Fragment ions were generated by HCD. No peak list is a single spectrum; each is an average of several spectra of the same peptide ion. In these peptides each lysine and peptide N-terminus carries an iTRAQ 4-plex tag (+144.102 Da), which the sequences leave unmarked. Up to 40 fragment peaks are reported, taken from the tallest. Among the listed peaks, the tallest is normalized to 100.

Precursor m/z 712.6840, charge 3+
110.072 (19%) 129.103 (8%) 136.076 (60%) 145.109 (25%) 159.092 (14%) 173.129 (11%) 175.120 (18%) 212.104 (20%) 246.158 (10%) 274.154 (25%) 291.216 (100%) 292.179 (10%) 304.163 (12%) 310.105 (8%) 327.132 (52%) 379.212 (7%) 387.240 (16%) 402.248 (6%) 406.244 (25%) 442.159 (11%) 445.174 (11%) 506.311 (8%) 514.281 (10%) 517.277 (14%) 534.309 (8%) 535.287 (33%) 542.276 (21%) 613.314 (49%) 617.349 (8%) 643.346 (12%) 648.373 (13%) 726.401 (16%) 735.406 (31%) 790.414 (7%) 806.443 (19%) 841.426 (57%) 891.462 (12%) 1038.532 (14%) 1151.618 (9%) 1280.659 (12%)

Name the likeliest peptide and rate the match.
FSYALDPNDYASIEDK (0.99)

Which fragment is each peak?
291.216 y1 | 136.076 immonium Y | 841.426 b6 | 327.132 DPN internal | 613.314 b4 | 535.287 y3 | 735.406 y5 | 406.244 y2 | 145.109 cleaved tag | 542.276 b3 | 212.104 PN internal | 806.443 y6 | 726.401 b5 | 517.277 y3-H2O | 648.373 y4 | 442.159 DPND internal | 292.179 b1 | 514.281 a3 | 379.212 b2

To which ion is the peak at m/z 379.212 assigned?
m/z 379.212 = b2; the first 2 residues (FS), charge 1+.

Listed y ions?
y1, y2, y3, y4, y5 and y6.

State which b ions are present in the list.
b1, b2, b3, b4, b5 and b6.